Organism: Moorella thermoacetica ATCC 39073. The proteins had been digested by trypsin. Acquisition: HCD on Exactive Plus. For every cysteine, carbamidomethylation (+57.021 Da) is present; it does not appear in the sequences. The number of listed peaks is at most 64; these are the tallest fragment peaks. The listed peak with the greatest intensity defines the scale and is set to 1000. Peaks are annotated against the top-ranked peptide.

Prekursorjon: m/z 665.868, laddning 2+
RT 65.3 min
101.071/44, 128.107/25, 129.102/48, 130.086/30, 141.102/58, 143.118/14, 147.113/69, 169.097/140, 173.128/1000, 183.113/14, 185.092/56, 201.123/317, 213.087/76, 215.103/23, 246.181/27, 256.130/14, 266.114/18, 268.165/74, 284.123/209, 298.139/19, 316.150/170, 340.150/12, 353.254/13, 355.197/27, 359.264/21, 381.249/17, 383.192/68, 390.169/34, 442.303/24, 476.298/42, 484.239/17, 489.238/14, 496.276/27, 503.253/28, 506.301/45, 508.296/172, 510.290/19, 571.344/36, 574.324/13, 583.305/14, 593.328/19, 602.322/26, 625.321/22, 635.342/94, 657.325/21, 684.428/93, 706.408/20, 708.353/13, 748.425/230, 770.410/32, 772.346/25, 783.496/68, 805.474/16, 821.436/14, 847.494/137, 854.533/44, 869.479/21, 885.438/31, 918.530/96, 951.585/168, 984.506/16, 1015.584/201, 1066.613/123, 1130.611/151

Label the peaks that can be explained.
147.113 y1+, 246.181 y2+, 359.264 y3+, 506.301 y4+, 635.342 y5+, 748.425 y6+, 847.494 y7+, 918.530 y8+, 1015.584 y9+, 508.296 y9++, 1130.611 y10+, 201.123 b2+, 316.150 b3+, 484.239 b5+, 583.305 b6+, 129.102 y1-H2O+, 130.086 y1-NH3+, 442.303 y4-CH4SO+, 571.344 y5-CH4SO+, 684.428 y6-CH4SO+, 783.496 y7-CH4SO+, 854.533 y8-CH4SO+, 951.585 y9-CH4SO+, 476.298 y9-CH4SO++, 1066.613 y10-CH4SO+, 183.113 b2-H2O+, 298.139 b3-H2O+, 173.128 a2+, 141.102 int PA-CO, 169.097 int PA, 185.092 int DP-CO, 213.087 int DP, 215.103 int VD, 268.165 int PAV, 284.123 int DPA, 381.249 int PAVL, 383.192 int VDPA, 390.169 int LEM(+15.99), 489.238 int VLEM(+15.99), 503.253 int LEM(+15.99)L, 510.290 int PAVLE, 657.325 int PAVLEM(+15.99)

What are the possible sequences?
TVDPAVLEM(+15.99)LVK
Confidence: very strong, 99%

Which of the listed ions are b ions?
b2, b3, b5 and b6.

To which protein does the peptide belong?
Carbon monoxide dehydrogenase/acetyl-CoA synthase subunit beta (P27989), residues 28 to 39 (other genes whose proteins hold it: 1).